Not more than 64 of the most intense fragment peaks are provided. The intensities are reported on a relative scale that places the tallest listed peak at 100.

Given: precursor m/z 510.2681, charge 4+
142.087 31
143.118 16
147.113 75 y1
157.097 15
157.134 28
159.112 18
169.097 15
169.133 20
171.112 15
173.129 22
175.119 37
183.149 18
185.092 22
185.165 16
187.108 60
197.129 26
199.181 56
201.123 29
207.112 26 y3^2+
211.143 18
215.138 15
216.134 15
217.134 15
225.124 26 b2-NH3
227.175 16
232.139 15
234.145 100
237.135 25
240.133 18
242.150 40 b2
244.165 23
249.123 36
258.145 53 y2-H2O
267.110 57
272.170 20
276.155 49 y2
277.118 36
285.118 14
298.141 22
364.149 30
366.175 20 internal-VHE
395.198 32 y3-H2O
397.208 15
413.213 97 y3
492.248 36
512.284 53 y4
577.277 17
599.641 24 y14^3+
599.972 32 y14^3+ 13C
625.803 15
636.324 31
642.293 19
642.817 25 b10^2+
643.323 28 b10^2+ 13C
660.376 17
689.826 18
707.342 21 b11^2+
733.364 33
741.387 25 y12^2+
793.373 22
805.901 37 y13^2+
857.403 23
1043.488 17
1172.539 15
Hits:
1. LQK(cm)EVDRLEDELVHEK (moderate)
Observed mass: 2037.043 Da

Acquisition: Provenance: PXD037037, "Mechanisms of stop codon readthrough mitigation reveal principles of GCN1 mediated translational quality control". Species listed for the study: Caenorhabditis elegans and Homo sapiens. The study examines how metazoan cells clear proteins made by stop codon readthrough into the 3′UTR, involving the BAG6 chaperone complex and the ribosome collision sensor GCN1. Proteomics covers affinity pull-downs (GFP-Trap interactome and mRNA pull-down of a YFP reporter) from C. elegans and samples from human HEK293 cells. The protease here was trypsin. The mass spectrometer used was Q Exactive HF, with HCD as the fragmentation method.